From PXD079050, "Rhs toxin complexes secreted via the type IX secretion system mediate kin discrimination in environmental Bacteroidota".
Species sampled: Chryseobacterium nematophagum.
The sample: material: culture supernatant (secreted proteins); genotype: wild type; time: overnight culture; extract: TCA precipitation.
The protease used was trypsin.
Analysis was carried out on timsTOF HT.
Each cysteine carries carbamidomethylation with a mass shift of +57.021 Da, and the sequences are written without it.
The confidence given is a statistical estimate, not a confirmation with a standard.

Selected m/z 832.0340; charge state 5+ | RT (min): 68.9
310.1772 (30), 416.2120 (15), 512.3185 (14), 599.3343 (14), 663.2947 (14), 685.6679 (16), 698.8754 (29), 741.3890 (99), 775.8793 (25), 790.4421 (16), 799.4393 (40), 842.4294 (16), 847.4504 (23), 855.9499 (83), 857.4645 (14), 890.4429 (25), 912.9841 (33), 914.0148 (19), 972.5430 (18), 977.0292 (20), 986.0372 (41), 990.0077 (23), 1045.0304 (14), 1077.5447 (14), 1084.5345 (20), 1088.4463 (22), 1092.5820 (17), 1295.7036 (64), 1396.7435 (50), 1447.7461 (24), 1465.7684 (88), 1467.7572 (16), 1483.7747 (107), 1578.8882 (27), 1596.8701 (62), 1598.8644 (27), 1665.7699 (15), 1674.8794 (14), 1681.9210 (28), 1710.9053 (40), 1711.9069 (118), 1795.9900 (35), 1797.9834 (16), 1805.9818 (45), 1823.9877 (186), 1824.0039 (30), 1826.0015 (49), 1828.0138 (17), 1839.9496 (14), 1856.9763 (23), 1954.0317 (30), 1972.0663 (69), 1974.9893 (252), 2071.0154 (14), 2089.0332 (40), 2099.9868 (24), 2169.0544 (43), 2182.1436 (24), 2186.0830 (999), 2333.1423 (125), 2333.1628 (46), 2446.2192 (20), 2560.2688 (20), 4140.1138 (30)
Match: ERLINDTKDPITSINLFPNPVIDILHVTNMTSEDYK (prob. 90%)
Modified residues: none
Elemental formula: C184H295N47O60S
Monoisotopic mass: 4155.1198 Da
Precursor error: +3.3 ppm
Protein: T9SS C-terminal target domain-containing protein (D1632_11050, A0A3M7LD22)
Position in protein: 897-932
Species: Chryseobacterium nematophagum
Order not fixed by the main ion series: E1-I4, N5-D6, K8-I11, P20-I22, I24-V27, T28-D34, Y35-K36
Explained peaks: 310.18 = y_2, 1088.45 = y_9, 775.88 = y_13^2, 1665.77 = y_14, 1974.99 = y_17, 2089.03 = y_18, 1045.03 = y_18^2, 2186.08 = y_19, 2333.14 = y_20, 2446.22 = y_21, 2560.27 = y_22, 512.32 = b_4, 741.39 = b_6, 842.43 = b_7, 1295.70 = b_11, 1396.74 = b_12, 698.88 = b_12^2, 1483.77 = b_13, 1596.87 = b_14, 1710.91 = b_15, 855.95 = b_15^2, 1823.99 = b_16, 986.04 = b_17^2, 2182.14 = b_19, 2071.02 = y_18-18, 2169.05 = y_19-17, 1084.53 = y_19-18^2, 1465.77 = b_13-18, 847.45 = b_15-17^2, 1805.98 = b_16-18, 1954.03 = b_17-17, 977.03 = b_17-18^2, 1795.99 = a_16, 416.21 = int TSIN